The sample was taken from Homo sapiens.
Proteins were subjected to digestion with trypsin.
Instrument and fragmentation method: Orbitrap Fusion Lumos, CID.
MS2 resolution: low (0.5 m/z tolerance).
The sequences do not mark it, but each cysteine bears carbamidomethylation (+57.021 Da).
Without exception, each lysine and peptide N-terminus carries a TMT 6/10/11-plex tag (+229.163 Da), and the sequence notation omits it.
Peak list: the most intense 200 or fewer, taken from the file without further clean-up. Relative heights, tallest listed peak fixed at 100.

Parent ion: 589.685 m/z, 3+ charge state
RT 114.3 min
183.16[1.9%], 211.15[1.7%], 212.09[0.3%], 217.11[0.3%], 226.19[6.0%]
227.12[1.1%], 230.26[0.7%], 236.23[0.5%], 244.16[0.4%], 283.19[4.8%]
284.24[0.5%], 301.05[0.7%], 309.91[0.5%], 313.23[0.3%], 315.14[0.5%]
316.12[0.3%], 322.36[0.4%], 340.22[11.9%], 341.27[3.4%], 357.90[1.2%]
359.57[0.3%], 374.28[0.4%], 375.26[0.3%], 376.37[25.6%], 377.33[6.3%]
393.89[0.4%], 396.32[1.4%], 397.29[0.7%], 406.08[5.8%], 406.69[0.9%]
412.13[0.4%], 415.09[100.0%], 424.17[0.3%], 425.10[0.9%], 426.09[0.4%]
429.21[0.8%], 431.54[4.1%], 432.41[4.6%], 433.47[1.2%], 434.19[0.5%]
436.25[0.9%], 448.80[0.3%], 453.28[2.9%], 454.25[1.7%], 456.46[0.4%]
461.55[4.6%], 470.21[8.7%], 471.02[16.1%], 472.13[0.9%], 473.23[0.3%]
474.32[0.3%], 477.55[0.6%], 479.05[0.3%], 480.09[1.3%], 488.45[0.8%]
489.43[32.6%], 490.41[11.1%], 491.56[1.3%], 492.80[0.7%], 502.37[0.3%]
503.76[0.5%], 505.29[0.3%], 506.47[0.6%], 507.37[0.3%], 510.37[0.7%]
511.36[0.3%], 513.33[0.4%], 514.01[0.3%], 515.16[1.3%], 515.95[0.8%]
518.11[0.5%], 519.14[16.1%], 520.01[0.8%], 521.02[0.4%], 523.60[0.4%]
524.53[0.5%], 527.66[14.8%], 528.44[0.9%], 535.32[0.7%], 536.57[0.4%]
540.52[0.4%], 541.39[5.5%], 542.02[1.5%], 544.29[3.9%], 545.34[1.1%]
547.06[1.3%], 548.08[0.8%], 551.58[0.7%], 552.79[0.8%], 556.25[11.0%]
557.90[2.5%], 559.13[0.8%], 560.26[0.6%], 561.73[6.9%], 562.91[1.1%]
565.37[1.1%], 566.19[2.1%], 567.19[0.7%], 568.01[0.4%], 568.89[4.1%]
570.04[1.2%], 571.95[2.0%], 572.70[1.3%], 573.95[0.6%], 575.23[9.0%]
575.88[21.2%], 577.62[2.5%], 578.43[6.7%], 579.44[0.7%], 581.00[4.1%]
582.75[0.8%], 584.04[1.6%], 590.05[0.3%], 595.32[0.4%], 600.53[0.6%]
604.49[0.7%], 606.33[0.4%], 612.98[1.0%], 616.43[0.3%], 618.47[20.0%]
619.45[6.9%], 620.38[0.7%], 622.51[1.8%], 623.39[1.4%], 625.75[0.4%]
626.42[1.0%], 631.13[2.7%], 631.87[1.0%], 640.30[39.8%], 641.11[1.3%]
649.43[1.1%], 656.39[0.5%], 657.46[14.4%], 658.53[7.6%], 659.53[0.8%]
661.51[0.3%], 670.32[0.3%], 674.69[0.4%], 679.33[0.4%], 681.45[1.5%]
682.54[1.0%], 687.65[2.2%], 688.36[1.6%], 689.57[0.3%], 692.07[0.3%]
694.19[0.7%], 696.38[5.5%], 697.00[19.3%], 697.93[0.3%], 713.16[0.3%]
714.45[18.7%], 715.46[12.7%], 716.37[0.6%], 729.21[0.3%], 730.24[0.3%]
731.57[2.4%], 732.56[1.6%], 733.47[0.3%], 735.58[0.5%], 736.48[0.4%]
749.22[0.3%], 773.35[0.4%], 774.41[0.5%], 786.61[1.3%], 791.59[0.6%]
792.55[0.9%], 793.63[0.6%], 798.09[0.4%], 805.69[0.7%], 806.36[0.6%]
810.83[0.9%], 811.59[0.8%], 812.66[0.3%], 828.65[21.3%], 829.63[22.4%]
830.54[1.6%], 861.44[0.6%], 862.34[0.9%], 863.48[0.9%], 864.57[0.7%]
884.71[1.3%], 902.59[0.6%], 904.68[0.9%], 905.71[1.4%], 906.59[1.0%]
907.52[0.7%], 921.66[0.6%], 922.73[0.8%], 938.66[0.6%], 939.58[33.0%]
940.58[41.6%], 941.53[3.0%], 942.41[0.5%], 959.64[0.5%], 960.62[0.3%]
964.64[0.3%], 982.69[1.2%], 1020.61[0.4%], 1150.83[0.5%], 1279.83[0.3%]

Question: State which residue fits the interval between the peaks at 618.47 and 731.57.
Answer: The step is 113.10; leucine or isoleucine (L/I) has residue mass 113.08 and matches it.

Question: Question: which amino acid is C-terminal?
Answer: Residue: lysine (K).

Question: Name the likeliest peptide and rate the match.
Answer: AQDLGPQPLELK
Assignment confidence: near certain, 99%
Also possible: -

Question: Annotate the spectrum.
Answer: 376.37 (y1 +K), 489.43 (y2 +L), 618.47 (y3 +E), 731.57 (y4 +L), 828.65 (y5 +P), 415.09 (y5²⁺), 527.66 (y7²⁺ +PQ), 556.25 (y8²⁺ +G), 544.29 (b3 +AQD), 657.46 (b4 +L), 714.45 (b5 +G), 939.58 (b7 +PQ), 519.14 (b8²⁺ +P), 575.23 (b9²⁺ +L), 640.30 (b10²⁺ +E), 461.55 (b7-H2O²⁺), 631.13 (b10-H2O²⁺), 687.65 (b11-H2O²⁺), 377.33 (y1+i), 490.41 (y2+i), 545.34 (b3+i), 619.45 (y3+i), 658.53 (b4+i)

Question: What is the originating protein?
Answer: Cathepsin W (CTSW, P56202), residues 28 to 39.

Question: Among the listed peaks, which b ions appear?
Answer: b3, b4, b5, b7, b8, b9 and b10.

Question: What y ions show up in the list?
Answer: y1, y2, y3, y4, y5, y7 and y8.

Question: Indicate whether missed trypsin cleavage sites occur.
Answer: There are none.